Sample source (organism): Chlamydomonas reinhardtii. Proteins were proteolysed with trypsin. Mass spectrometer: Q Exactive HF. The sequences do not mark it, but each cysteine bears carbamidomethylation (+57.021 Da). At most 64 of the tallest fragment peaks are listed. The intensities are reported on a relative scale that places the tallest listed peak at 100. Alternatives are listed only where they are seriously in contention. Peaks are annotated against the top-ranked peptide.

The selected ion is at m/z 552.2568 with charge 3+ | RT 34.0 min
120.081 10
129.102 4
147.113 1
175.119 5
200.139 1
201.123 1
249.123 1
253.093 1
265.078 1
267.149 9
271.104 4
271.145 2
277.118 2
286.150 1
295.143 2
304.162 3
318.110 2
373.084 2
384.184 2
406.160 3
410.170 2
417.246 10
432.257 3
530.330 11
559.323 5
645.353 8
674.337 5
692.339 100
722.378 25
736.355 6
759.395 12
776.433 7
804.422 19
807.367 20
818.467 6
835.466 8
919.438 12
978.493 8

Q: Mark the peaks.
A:
175.12	y1
304.16	y2
417.25	y3
530.33	y4
645.35	y5
759.40	y6
919.44	y7
200.14	b2
286.15	y2-18
406.16	internal FEE
120.08	imm F

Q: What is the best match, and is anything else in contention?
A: AKFEEMCNDLLER
How sure: 0.99

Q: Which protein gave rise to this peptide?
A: Uncharacterized protein (CHLRE_06g250100v5, A8HYV3), residues 336 to 348 (shared; other genes: 1).

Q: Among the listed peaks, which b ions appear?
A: b2.

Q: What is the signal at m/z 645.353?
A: m/z 645.353 corresponds to y5, i.e. the last 5 residues (DLLER), charge 1+.

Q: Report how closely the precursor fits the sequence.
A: Computed m/z 552.2570, giving -0.3 ppm error.